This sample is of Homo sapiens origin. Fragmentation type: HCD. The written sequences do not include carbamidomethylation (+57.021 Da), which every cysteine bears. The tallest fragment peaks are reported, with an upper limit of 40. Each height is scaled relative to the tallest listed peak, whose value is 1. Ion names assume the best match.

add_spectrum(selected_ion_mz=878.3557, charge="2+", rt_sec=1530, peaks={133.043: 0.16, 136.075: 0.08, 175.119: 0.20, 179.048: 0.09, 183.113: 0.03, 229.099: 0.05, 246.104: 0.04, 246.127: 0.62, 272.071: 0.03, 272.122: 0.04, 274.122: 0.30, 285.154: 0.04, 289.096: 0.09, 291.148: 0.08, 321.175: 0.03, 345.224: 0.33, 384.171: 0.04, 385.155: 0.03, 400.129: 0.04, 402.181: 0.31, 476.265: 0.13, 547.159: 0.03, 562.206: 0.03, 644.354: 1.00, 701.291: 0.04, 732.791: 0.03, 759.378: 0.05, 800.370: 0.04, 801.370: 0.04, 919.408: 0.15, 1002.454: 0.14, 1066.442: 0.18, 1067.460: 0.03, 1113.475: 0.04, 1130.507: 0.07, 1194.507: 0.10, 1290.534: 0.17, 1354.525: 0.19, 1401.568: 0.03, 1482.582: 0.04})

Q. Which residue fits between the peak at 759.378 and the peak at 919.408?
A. With a residue mass of 160.031, cysteine (C) with carbamidomethylation matches the gap of 160.030.

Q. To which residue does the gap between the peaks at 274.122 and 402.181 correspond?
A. The step is 128.059; glutamine (Q) has residue mass 128.059 and matches it.

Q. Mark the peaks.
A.
644.354: y(6)+
246.127: a(2)+
345.224: y(3)+
402.181: b(3)+
274.122: b(2)+
175.119: y(1)+
1354.525: y(11)+
1066.442: y(9)+
1290.534: y(11)-CH4SO+
133.043: a(1)+
919.408: y(8)+
1002.454: y(9)-CH4SO+
476.265: y(4)+
1194.507: y(10)+
289.096: int QC
1130.507: y(10)-CH4SO+
759.378: y(7)+
1482.582: y(12)+
384.171: b(3)-H2O+
385.155: b(3)-NH3+
562.206: b(4)+
732.791: y(12)-H2O++

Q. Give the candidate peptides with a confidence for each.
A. CLQCQM(+15.99)CDPAMGLR - 0.99